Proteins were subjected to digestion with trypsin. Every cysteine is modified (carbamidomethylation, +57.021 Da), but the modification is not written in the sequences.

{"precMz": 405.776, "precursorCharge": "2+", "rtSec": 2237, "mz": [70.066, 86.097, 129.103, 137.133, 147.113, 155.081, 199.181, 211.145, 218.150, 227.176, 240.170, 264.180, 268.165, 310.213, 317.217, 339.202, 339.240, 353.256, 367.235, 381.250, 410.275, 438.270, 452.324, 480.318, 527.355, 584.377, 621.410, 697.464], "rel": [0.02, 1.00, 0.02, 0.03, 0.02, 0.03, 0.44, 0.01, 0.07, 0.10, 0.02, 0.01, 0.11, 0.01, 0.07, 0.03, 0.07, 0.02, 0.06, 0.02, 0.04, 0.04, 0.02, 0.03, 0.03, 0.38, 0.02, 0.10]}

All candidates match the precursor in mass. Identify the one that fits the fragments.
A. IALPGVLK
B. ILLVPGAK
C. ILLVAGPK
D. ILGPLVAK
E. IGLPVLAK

D.

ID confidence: high
Peaks accounted for: 86.097 is imm(L/I) | 199.181 is a2 | 584.377 is y6 | 268.165 is int LGP | 227.176 is b2 | 697.464 is y7 | 218.150 is y2 | 317.217 is y3 | 367.235 is int GPLV | 155.081 is int GP | 527.355 is y5 | 381.250 is b4 | 147.113 is y1 | 353.256 is a4 | 70.066 is imm(P) | 129.103 is y1-H2O | 264.180 is y5^2+ | 310.213 is int PLV | 211.145 is int PL